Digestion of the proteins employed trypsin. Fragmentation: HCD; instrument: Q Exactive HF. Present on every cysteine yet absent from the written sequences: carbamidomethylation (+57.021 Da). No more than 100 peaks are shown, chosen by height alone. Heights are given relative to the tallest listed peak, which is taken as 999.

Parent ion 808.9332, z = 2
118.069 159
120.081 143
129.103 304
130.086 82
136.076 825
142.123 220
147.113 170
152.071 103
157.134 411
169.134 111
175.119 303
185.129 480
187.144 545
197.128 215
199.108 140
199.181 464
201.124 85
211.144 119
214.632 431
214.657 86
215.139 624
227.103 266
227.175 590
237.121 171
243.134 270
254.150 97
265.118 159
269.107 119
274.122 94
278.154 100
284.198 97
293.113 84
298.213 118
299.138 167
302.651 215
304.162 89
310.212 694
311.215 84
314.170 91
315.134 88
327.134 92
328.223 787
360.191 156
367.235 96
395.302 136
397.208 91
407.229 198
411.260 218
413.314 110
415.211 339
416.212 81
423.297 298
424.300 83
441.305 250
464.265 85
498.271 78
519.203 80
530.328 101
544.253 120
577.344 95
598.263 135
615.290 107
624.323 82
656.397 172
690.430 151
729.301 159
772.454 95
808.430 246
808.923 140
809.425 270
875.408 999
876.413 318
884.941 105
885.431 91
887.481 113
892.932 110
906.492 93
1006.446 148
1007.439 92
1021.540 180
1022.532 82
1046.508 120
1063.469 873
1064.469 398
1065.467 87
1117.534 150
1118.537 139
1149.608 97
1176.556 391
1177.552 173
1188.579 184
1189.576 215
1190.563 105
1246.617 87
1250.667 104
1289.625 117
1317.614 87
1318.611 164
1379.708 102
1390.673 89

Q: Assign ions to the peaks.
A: 129.10 = y1-H2O, 130.09 = y1-NH3, 136.08 = imm Y, 147.11 = y1, 199.18 = a2, 227.18 = b2, 278.15 = y2, 284.20 = internal LLG, 310.21 = b3-H2O, 311.22 = b3-H2O iso1, 328.22 = b3, 413.31 = a4, 415.21 = y3, 416.21 = y3 iso1, 423.30 = b4-H2O, 424.30 = b4-H2O iso1, 441.31 = b4, 544.25 = y4, 598.26 = y5-NH3, 615.29 = y5, 729.30 = internal PYAEHM, 875.41 = y7, 876.41 = y7 iso1, 1006.45 = y8, 1063.47 = y9, 1064.47 = y9 iso1, 1065.47 = y9 iso2, 1176.56 = y10, 1177.55 = y10 iso1, 1289.63 = y11, 1390.67 = y12

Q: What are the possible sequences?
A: LLTLLGMPYAEHMK - 99%

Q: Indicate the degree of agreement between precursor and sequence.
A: We calculate m/z 808.9306, so the error is +3.2 ppm.

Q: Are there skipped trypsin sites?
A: Missed sites: 0.